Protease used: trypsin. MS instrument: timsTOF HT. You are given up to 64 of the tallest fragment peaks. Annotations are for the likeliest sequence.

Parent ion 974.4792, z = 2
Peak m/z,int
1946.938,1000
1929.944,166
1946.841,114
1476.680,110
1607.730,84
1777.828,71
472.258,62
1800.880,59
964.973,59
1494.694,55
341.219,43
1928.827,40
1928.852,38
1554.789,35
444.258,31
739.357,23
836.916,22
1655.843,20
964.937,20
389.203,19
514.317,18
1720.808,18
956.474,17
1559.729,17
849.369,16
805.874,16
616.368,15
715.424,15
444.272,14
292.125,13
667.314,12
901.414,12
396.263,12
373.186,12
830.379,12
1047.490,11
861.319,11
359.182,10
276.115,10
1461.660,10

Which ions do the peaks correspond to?
276.115 y2
341.219 b4
389.203 y3
472.258 b5
616.368 y5
715.424 y6
830.379 b8
836.916 b16^2
901.414 b9
1476.680 y13
1559.729 b15
1607.730 y14
1720.808 y15
1777.828 y16
1800.880 b17

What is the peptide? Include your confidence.
AVGIMPTC[Carbamidomethyl]AGC[Carbamidomethyl]DVKVIQE
Chance of being right: 99%

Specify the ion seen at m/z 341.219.
At m/z 341.219: b4, corresponding to the first 4 residues (AVGI), charge 1+.

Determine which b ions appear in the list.
b4, b5, b8, b9, b15, b16 and b17.

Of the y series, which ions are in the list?
y2, y3, y5, y6, y13, y14, y15 and y16.